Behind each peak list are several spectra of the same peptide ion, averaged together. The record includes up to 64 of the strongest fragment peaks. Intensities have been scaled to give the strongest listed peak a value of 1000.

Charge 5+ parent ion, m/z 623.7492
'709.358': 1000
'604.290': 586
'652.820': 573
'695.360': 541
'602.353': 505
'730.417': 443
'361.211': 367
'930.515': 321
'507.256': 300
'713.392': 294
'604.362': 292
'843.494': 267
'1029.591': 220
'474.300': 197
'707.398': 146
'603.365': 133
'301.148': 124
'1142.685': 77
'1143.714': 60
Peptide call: GGHAALPHHTIDPILAASNVIVSLQQLVSR (prob. 0.90)
Monoisotopic mass: 3113.7098 Da
Matched intensity: 84%
Cleavages seen: 12 of 29
Peak identities: y3 at 361.211, y4 at 474.300, y5 at 602.353, y6 at 730.417, y7 at 843.494, y8 at 930.515, y9 at 1029.591, y10 at 1142.685, b6 at 507.256, b12(2+) at 604.290, b13(2+) at 652.820, b14(2+) at 709.358, y6-NH3 at 713.392, internal-SNV at 301.148, y5 iso1 at 603.365

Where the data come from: Origin (species): Zea mays. The method of fragmentation was CID.